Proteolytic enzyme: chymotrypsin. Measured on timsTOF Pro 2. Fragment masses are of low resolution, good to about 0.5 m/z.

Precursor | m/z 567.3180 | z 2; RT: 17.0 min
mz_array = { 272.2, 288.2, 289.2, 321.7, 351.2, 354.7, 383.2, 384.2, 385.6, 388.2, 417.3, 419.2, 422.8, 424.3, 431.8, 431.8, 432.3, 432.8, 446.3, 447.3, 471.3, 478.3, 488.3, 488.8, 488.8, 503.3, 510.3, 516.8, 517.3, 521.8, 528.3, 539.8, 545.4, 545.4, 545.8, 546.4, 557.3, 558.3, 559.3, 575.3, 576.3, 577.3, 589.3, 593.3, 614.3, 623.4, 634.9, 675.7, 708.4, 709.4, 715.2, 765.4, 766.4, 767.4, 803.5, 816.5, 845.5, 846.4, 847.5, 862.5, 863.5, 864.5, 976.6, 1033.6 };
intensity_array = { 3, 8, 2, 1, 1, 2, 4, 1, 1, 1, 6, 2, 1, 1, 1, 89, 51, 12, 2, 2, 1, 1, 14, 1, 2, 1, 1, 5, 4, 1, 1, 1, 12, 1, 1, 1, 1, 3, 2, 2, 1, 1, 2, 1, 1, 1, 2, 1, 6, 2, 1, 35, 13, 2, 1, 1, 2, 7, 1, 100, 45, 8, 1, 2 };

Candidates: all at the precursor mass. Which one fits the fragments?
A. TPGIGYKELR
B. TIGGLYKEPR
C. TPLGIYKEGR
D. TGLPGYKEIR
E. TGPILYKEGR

Candidate D: TGLPGYKEIR.

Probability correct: 0.99
Peak identities: 272.2 [b3], 288.2 [y2], 383.2 [y6++], 417.3 [y3], 431.8 [y7++], 488.3 [y8++], 516.8 [y9++], 545.4 [y4], 558.3 [parent-H2O++], 589.3 [b6], 708.4 [y5], 709.4 [y5 isotope], 765.4 [y6], 766.4 [y6 isotope], 846.4 [b8], 847.5 [b8 isotope], 862.5 [y7], 863.5 [y7 isotope]